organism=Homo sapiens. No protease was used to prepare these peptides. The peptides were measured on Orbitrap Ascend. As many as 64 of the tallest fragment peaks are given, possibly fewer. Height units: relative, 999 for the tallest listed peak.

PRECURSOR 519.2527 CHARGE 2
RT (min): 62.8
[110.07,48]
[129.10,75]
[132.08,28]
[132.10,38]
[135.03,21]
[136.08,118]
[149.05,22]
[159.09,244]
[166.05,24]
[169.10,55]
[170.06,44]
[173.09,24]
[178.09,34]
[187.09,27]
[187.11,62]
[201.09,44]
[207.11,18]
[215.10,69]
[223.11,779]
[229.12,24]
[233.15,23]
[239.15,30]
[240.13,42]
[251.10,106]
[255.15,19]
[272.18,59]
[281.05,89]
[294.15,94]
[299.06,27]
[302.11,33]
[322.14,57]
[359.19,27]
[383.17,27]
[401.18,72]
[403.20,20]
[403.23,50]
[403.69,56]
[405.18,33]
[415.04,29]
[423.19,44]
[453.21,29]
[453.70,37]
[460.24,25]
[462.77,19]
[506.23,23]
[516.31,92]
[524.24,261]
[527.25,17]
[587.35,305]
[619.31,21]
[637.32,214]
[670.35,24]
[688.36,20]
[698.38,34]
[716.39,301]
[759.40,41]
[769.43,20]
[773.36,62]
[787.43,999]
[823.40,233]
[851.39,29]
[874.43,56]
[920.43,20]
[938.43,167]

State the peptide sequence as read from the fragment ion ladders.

Charge 2+ and m/z 519.2527 put the neutral mass of the precursor at 1036.491 Da.

y ladder as read from the C-terminus, with water plus a proton (19.018) as the base:
y1 166.05: +147.03 = M(+15.99)
y2 294.15: +128.10 = K
y3 423.19: +129.04 = E
y4 524.24: +101.05 = T
y5 637.32: +113.08 = L/I
y6 823.40: +186.08 = W
y7 938.43: +115.03 = D
Going from the last y ion to the whole peptide (MH+): 99.07 = V

The b-ion series, read from the N-terminus, with a start of 1.007 (one proton):
b2 215.10: +214.09 = possibly D + V (order not shown)
b3 401.18: +186.08 = W

Peptide match VDWLTEKM[Oxidation]; calc. mass 1036.490 Da. Telling L from I takes more than these masses.

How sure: 99%
Fragment matches: W immonium = 159.09, y1 = 166.05, a2 = 187.11, b2 = 215.10, y2 = 294.15, y3-CH4SO = 359.19, b3-H2O = 383.17, b3 = 401.18, y6-H2O²⁺ = 403.20, y6-NH3²⁺ = 403.69, y3-H2O = 405.18, y3 = 423.19, y4-CH4SO = 460.24, y4-H2O = 506.23, y4 = 524.24, y5-H2O = 619.31, y5 = 637.32, y6-CH4SO = 759.40, y6 = 823.40, y7-CH4SO = 874.43, y7 = 938.43
Likely also present: SYAEALREV (2+), giving b2 = 251.10, b3 = 322.14, y3 = 403.23, y4 = 516.31, y5 = 587.35, y6 = 716.39, y7 = 787.43